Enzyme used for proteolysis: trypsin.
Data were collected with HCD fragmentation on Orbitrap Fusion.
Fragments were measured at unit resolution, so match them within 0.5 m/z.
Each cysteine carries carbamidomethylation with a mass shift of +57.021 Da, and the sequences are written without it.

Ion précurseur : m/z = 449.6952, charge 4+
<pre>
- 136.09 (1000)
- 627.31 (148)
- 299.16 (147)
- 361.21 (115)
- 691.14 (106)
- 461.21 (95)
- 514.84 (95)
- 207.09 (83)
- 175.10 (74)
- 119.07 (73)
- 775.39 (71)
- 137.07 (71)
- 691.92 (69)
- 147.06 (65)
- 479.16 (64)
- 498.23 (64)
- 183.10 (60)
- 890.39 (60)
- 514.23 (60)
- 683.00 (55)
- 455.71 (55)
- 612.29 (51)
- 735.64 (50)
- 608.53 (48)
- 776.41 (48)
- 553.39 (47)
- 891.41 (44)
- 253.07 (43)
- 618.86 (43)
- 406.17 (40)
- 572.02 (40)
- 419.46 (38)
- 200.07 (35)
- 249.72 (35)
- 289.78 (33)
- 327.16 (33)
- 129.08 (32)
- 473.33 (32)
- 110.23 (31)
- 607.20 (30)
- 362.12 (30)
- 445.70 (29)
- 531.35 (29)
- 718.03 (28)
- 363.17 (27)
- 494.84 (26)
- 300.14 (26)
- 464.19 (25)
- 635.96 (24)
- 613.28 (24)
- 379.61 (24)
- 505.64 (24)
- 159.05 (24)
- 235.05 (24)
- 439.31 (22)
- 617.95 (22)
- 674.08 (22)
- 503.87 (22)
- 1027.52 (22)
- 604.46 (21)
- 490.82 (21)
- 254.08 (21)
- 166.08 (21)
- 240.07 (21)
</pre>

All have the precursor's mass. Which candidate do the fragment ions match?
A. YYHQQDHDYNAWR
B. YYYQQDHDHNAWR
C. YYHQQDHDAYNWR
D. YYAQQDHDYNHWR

YYAQQDHDYNHWR, choice D.

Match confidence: 99%
Identified fragments: 136.09 -> immonium Y, 159.05 -> immonium W, 175.10 -> y1, 299.16 -> a2, 327.16 -> b2, 361.21 -> y2, 362.12 -> y2 isotope, 461.21 -> y10-H2O 3+ or y10-NH3 3+, 498.23 -> y3, 514.23 -> y7 2+, 612.29 -> y4, 613.28 -> y4 isotope, 635.96 -> y9 2+, 691.14 -> y10-H2O 2+ or y10-NH3 2+, 775.39 -> y5, 890.39 -> y6, 891.41 -> y6 isotope, 1027.52 -> y7